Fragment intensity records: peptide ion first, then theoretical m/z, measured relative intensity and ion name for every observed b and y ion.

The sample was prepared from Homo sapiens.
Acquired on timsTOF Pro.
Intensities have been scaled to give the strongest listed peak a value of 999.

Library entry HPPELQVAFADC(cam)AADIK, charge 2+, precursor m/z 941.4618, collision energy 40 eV
[235.12,999] <b2>
[863.39,849] <y8>
[677.33,824] <y6>
[872.46,691] <b8>
[375.22,608] <y3>

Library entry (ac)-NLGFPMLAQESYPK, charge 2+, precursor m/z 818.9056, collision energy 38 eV
[623.30,999] <y5>
[494.26,819] <y4>
[407.23,494] <y3>
[1014.51,458] <b9>
[474.23,366] <b4>
[1143.55,252] <b10>
[1230.58,247] <b11>

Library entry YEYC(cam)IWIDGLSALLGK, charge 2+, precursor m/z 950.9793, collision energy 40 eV
[1313.59,999] <b10>
[873.50,837] <y9>
[456.18,760] <b3>
[317.22,689] <y3>
[729.29,682] <b5>
[293.11,626] <b2>
[616.21,605] <b4>
[430.30,570] <y4>
[501.34,450] <y5>
[701.46,401] <y7>
[1172.67,373] <y11>
[758.48,197] <y8>
[986.59,77] <y10>
[915.37,63] <b6>

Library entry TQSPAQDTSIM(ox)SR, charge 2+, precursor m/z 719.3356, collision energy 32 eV
[317.15,999] <b3>
[825.38,798] <y7>
[710.35,722] <y6>
[1024.47,597] <y9>
[1121.53,528] <y10>
[728.32,465] <b7>
[1208.56,465] <y11>
[953.44,358] <y8>

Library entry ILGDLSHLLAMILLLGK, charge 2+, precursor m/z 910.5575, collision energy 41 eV
[599.34,999] <b6>
[736.40,613] <b7>
[1033.60,512] <b10>
[656.47,353] <y6>
[512.31,168] <b5>

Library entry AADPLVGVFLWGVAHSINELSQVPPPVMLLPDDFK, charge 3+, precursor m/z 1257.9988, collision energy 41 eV
[567.31,999] <b6>
[841.94,868] <y15 2+>
[294.18,677] <y2>
[684.87,611] <y12 2+>
[621.29,592] <y5>
[624.34,513] <b7>
[1251.16,486] <b24 2+>
[1202.64,480] <b23 2+>
[1368.72,335] <y12>
[983.56,191] <b10>

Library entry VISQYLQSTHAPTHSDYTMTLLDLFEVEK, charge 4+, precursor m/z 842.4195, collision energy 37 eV
[213.16,999] <b2>
[1105.61,756] <y9>
[883.43,751] <b16 2+>
[1105.54,624] <y19 2+>
[1015.48,591] <b18 2+>
[879.45,579] <y7>
[375.22,546] <y3>
[591.31,546] <b5>
[1081.00,546] <b19 2+>
[992.53,513] <y8>
[764.42,486] <y6>
[382.71,469] <y6 2+>
[1131.53,464] <b20 2+>
[504.27,436] <y4>
[704.40,348] <b6>
[1206.66,320] <y10>
[651.33,276] <y5>
[902.44,265] <y15 2+>
[1337.70,199] <y11>
[1188.07,188] <b21 2+>
[832.46,61] <b7>

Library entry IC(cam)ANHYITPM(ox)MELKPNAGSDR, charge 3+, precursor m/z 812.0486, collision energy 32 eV
[716.33,999] <y7>
[596.26,641] <b5>
[908.43,609] <b15 2+>
[739.32,553] <b12 2+>
[609.28,459] <b10 2+>
[919.94,377] <y16 2+>
[973.46,346] <b8>
[838.41,339] <y15 2+>
[759.32,327] <b6>
[844.43,314] <y8>
[505.24,276] <y5>
[872.41,189] <b7>
[957.51,170] <y9>

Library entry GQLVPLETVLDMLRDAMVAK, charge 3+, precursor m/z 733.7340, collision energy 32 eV
[299.17,999] <b3>
[852.95,732] <y15 2+>
[398.24,562] <b4>
[901.48,562] <y16 2+>
[1007.56,553] <y18 2+>
[681.37,539] <y12 2+>
[517.78,519] <y9 2+>
[634.32,402] <y6>
[737.42,359] <b7>
[951.02,349] <y17 2+>
[495.29,340] <b5>
[903.51,325] <y8>
[1034.55,276] <y9>
[519.30,271] <y5>

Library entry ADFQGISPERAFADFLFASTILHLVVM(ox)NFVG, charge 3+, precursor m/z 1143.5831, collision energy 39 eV
[883.43,999] <b16 2+>
[322.18,825] <y3>
[1086.52,811] <b20 2+>
[682.32,804] <y6>
[1036.00,684] <b19 2+>
[1172.57,550] <b11>
[1374.21,537] <b25 2+>
[436.22,530] <y4>
[1423.75,456] <b26 2+>
[583.25,396] <y5>
[992.48,335] <b18 2+>
[1144.62,315] <y10>
[781.39,235] <y7>

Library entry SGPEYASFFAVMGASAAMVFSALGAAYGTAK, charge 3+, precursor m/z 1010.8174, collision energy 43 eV
[539.28,999] <y5>
[376.22,705] <y4>
[605.26,599] <b6>
[1386.71,599] <y14>
[319.20,561] <y3>
[628.34,534] <y13 2+>
[738.38,529] <y8>
[1057.46,529] <b10>
[534.22,481] <b5>
[681.36,422] <y7>
[610.32,417] <y6>
[839.36,331] <b8>
[1156.60,315] <y12>
[371.16,310] <b4>
[851.46,289] <y9>
[1255.67,272] <y13>
[692.29,262] <b7>
[986.43,192] <b9>
[1287.57,166] <b12>
[505.27,118] <y11 2+>
[922.50,118] <y10>
[1344.59,118] <b13>
[1156.53,102] <b11>
[1009.53,59] <y11>

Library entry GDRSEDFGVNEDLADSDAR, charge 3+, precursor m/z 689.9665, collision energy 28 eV
[634.28,999] <y6>
[563.24,537] <y5>
[862.39,428] <y8>
[864.35,409] <b8>
[963.42,361] <b9>
[747.36,338] <y7>
[661.27,331] <b12 2+>
[603.75,252] <b11 2+>
[432.68,197] <b8 2+>
[448.22,165] <y4>
[660.26,138] <b6>
[553.24,133] <y10 2+>
[482.21,128] <b9 2+>
[431.70,125] <y8 2+>
[1105.48,109] <y10>
[991.43,106] <y9>
[539.23,102] <b10 2+>
[1077.46,93] <b10>
[374.19,93] <y7 2+>
[807.33,91] <b7>
[717.81,84] <b13 2+>
[753.33,70] <b14 2+>
[404.17,68] <b7 2+>
[602.78,55] <y11 2+>
[762.33,52] <y14 2+>
[704.82,46] <y13 2+>
[854.36,44] <b16 2+>
[545.23,41] <b5>
[631.29,39] <y12 2+>
[416.19,36] <b4>
[496.22,32] <y9 2+>
[329.16,31] <b3>
[361.18,27] <y3>
[1434.61,26] <b13>
[911.87,22] <b17 2+>
[1204.54,21] <y11>
[810.84,20] <b15 2+>
[246.16,18] <y2>
[1261.57,15] <y12>
[947.39,11] <b18 2+>
[1206.50,9] <b11>
[1321.53,8] <b12>
[1408.63,8] <y13>

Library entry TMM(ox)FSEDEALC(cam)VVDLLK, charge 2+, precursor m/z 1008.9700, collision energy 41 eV
[373.28,999] <y3>
[488.31,936] <y4>
[380.13,810] <b3>
[614.23,787] <b5>
[959.56,562] <y8>
[686.44,522] <y6>
[1030.60,511] <y9>
[846.48,500] <y7>
[987.34,488] <b8>
[1171.46,448] <b10>
[1403.71,368] <y12>
[260.20,356] <y2>
[587.38,321] <y5>
[527.20,293] <b4>
[1274.67,287] <y11>
[743.27,253] <b6>
[858.30,212] <b7>
[1490.74,178] <y13>
[1331.50,161] <b11>
[1058.38,155] <b9>
[1159.64,132] <y10>